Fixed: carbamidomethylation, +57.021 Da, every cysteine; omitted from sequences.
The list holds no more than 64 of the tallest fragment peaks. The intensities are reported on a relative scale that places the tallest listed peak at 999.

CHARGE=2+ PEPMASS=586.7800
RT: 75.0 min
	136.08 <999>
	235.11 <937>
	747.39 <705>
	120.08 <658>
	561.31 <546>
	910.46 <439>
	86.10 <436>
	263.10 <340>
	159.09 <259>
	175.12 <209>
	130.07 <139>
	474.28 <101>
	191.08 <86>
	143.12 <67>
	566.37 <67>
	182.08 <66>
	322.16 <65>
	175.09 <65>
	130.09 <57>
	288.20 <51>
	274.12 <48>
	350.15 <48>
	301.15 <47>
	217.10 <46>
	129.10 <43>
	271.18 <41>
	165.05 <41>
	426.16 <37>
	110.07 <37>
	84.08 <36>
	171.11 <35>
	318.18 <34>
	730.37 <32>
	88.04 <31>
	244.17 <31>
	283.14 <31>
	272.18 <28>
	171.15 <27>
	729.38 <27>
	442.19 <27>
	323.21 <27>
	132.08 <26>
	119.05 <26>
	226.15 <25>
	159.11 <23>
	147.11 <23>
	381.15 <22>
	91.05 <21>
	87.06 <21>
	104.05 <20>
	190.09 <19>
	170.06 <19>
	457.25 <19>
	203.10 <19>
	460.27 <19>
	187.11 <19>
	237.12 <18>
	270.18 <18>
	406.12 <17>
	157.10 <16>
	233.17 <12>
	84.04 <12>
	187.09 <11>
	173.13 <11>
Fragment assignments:
175.12,y1 +R
288.20,y2 +I
474.28,y3 +W
561.31,y4 +S
747.39,y5 +W
910.46,y6 +Y
263.10,b2 +[Acetyl]-GY
426.16,b3 +Y
271.18,y2-NH3
457.25,y3-NH3
729.38,y5-H2O
730.37,y5-NH3
235.11,a2
274.12,internal WS
322.16,internal YW-CO
350.15,internal YW
86.10,imm L/I
136.08,imm Y
159.09,imm W
Ranked matches: {"[Acetyl]-GYYWSWIR": "99%"}
Calculated monoisotopic mass: 1171.5451 Da
Error: +0.3 ppm
Share of listed intensity explained: 71%
Cleavages seen: 6 of 7
Measured neutral mass: 1171.545 Da

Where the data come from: Biological source: Homo sapiens. Conditions of this sample: material: serum antibodies; extract: desmoglein affinity column unbound fraction; method: LC-MS/MS, Q Exactive Plus. For these spectra the fragmentation method was HCD.